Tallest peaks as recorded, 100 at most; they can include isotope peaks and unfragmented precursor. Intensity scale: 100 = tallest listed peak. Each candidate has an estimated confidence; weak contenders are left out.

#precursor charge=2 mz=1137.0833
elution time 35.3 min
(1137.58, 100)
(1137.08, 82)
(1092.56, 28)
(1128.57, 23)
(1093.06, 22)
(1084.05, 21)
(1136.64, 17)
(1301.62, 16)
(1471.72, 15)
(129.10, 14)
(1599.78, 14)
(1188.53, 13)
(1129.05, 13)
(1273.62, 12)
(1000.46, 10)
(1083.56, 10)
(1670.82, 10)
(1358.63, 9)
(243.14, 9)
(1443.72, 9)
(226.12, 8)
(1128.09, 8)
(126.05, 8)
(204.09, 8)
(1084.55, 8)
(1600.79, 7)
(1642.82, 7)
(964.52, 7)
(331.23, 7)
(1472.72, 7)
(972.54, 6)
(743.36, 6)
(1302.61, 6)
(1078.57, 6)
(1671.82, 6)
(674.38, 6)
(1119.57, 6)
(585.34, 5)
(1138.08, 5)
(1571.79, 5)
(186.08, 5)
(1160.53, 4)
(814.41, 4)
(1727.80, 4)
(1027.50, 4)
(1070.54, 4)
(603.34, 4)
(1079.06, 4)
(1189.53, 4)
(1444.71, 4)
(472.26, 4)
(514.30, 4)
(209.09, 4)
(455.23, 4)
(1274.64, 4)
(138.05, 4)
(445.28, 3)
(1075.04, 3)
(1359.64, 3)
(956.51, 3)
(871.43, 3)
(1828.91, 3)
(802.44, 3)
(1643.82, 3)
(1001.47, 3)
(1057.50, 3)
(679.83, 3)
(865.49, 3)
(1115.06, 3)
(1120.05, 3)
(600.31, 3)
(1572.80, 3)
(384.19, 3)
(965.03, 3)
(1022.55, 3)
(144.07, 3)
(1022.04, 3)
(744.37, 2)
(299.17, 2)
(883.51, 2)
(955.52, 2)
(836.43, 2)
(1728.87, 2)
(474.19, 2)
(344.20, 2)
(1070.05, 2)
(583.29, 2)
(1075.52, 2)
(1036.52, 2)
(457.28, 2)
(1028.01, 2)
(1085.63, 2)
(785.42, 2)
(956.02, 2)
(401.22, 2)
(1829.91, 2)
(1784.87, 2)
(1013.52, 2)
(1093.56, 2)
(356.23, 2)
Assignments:
331.23 → y3
445.28 → y4
603.34 → y6
674.38 → y7
802.44 → y8
972.54 → y10
1085.63 → y11
964.52 → y19(2+)
1022.04 → y20(2+)
474.19 → b4
743.36 → b6
814.41 → b7
871.43 → b8
1000.46 → b9
1057.50 → b10
1188.53 → b11
1301.62 → b12
1358.63 → b13
679.83 → b13(2+)
1471.72 → b14
1599.78 → b15
1670.82 → b16
1727.80 → b17
1828.91 → b18
1092.56 → b21(2+)
585.34 → y6-H2O
785.42 → y8-NH3
955.52 → y10-NH3
600.31 → y12-NH3(2+)
1013.52 → y20-NH3(2+)
1027.50 → b20-NH3(2+)
1083.56 → b21-H2O(2+)
1084.05 → b21-NH3(2+)
1273.62 → a12
1443.72 → a14
1571.79 → a15
1642.82 → a16
1128.09 → precursor-H2O(2+)
1128.57 → precursor-NH3(2+)
1137.08 → precursor(2+)
243.14 → int(NK)
299.17 → int(GLQ)
344.20 → int(TNK)
356.23 → int(NKL)
401.22 → int(GTNK)
457.28 → int(TNKL)
965.03 → y19(2+)+i
1001.47 → b9+i
1022.55 → y20(2+)+i
1028.01 → b20-NH3(2+)+i
1084.55 → b21-NH3(2+)+i
1093.06 → b21(2+)+i
1093.56 → b21(2+)+2i
1137.58 → precursor(2+)+i
1138.08 → precursor(2+)+2i
1189.53 → b11+i
1274.64 → a12+i
1359.64 → b13+i
1472.72 → b14+i
1572.80 → a15+i
1600.79 → b15+i
1643.82 → a16+i
1671.82 → b16+i
1829.91 → b18+i
Plausible peptides: {"TEDQLRAGEGMIGLQAGTNKLA": 0.99}
Modifications: none
Error: +1.7 ppm
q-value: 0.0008
Precursor neutral mass: 2272.152 Da

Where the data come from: The biological material was derived from Diaphorina citri. No protease step here; the peptides were measured undigested. Data were collected on Orbitrap Fusion Lumos.